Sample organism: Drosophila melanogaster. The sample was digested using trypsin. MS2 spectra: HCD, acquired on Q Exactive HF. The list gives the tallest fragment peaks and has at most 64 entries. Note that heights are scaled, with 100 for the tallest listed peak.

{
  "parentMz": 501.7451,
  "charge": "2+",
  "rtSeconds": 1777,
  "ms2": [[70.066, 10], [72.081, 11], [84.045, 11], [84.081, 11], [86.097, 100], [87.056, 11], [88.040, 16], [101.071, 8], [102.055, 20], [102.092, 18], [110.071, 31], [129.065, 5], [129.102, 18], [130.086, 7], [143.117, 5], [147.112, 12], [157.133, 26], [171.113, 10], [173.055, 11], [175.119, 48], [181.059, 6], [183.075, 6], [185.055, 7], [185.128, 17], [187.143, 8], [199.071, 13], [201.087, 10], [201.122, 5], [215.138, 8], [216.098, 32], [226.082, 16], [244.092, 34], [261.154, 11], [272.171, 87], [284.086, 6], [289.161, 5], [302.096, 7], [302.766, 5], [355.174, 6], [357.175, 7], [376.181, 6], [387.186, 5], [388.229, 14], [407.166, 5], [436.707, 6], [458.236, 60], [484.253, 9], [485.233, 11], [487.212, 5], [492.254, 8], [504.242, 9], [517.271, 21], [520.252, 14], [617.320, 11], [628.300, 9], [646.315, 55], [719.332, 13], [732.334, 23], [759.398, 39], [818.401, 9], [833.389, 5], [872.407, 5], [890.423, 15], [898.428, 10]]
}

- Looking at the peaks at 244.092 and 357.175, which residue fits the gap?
  Gap: 113.083 | Match: leucine or isoleucine (L/I) | Residue mass: 113.084

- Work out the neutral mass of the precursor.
  Evaluating 2 × (m/z − 1.00728) gives 1001.476 Da.

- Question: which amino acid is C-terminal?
  That is arginine (R).

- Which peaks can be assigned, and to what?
    175.119 y1 +R
  289.161 y2 +N
  388.229 y3 +V
  517.271 y4 +E
  646.315 y5 +E
  759.398 y6 +I
  244.092 b2 +NE
  357.175 b3 +I
  628.300 y5-H2O
  226.082 b2-H2O
  87.056 a1
  216.098 a2
  72.081 imm. V
  84.045 imm. E-H2O
  86.097 imm. L/I
  102.055 imm. E

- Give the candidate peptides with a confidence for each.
  NEIEEVNR (confidence 0.99)

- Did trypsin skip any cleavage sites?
  Zero.